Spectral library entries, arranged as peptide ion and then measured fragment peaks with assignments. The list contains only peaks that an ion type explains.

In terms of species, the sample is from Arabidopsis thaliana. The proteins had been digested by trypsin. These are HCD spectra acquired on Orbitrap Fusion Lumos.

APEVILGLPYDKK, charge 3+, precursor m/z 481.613
129.102 426 y1-H2O
130.086 105 y1-NH3
136.075 197 imm. Y
141.102 164 a2
147.112 225 y1
169.097 83 b2
275.207 381 y2
298.140 125 b3
316.672 106 y5-H2O^2
325.678 528 y5^2
369.212 137 a4
376.150 283 PYD internal
390.233 166 y3
397.207 186 b4
439.256 231 PEVI internal
504.245 288 PYDK internal
510.292 201 b5
553.300 280 y4
609.360 214 PEVILG internal
632.345 87 y5-H2O
650.350 999 y5
680.399 112 b7
820.454 234 y7
933.541 98 y8
Probability: 99%

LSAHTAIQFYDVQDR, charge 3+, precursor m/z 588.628
110.071 134 imm. H
120.081 364 imm. F
136.075 999 imm. Y
175.118 315 y1
183.113 96 b2-H2O
201.124 151 b2
272.159 98 b3
510.265 94 b5
517.276 153 y4
581.304 192 b6
632.302 264 y5
694.388 126 b7
795.371 130 y6
822.452 110 b8
Probability: 99%

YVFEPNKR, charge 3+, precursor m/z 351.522
112.086 66 imm. R-NH3
120.080 611 imm. F
136.075 999 imm. Y
158.092 86 y1-NH3
175.118 400 y1
235.143 196 a2
257.657 150 y4^2
263.142 46 b2
313.173 95 y5-H2O^2
417.255 84 y3
497.279 58 y4-NH3
514.310 563 y4
643.351 94 y5
790.431 48 y6
Probability: 95%